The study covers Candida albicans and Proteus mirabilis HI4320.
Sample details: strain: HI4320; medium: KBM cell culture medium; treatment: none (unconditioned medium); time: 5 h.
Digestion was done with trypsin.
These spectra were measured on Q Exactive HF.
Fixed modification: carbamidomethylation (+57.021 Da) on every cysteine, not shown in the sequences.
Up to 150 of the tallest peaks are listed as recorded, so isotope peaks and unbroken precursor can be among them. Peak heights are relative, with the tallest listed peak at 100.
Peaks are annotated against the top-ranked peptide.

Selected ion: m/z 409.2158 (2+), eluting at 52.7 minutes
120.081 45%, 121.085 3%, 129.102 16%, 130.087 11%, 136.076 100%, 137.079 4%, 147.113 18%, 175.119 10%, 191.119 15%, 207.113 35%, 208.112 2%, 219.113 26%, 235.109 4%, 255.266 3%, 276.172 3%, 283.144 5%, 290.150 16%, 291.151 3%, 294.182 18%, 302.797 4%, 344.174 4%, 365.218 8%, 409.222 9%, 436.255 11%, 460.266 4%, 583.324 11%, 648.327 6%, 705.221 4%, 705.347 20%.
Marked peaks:
mz,ion
147.113,y1
294.182,y2
365.218,y3
436.255,y4
583.324,y5
235.109,b2
129.102,y1-H2O
130.087,y1-NH3
276.172,y2-H2O
207.113,a2
191.119,int FA-CO
219.113,int FA
290.150,int FAA
120.081,immonium F
136.076,immonium Y
121.085,immonium F 13C
137.079,immonium Y 13C
291.151,int FAA 13C
Sequence: AYFAAFK - very strong
Modifications: none
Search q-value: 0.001
Taxon: Proteus mirabilis
Neutral mass: 816.417 Da
Cleavage: one end was not made by the enzyme
Order taken from the database: A1-Y2